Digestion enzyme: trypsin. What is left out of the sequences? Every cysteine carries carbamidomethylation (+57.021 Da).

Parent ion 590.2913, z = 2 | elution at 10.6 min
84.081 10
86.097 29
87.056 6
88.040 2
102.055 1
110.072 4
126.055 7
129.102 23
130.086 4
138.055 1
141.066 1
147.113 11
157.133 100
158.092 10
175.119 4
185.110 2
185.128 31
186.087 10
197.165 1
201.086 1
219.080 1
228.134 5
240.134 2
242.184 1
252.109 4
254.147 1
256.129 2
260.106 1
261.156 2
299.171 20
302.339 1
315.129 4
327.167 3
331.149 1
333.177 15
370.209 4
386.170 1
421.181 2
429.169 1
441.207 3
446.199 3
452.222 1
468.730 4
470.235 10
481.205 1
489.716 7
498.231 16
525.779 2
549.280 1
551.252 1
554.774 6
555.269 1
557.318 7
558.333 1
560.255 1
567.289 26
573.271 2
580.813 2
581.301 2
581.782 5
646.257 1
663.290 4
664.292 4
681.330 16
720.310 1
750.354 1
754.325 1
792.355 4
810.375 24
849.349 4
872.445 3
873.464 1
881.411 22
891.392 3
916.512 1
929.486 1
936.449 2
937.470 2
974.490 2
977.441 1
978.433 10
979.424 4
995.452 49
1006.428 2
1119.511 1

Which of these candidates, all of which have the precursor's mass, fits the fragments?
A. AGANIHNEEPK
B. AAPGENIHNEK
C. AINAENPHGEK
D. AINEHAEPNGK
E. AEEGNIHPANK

C = AINAENPHGEK. Matched fragment ions of the b and y series: 2 for A, 3 for B, 14 for C, 8 for D and 4 for E.

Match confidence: 99%
Assignments: 84.081 imm K-NH3, 86.097 imm L/I, 87.056 imm N, 102.055 imm E, 110.072 imm H, 129.102 y1-H2O, 130.086 y1-NH3, 147.113 y1, 157.133 a2, 158.092 NA-CO internal, 185.128 b2, 186.087 NA internal, 201.086 AE internal, 228.134 IN internal, 299.171 b3, 315.129 NAE internal, 333.177 y3, 370.209 b4, 421.181 PHGE internal, 441.207 y8²⁺, 452.222 y4-H2O, 470.235 y4, 489.716 y9-NH3²⁺, 498.231 y9²⁺, 549.280 y5-H2O, 554.774 y10²⁺, 567.289 y5, 581.782 parent-NH3²⁺, 681.330 y6, 810.375 y7, 881.411 y8, 977.441 y9-H2O, 978.433 y9-NH3, 995.452 y9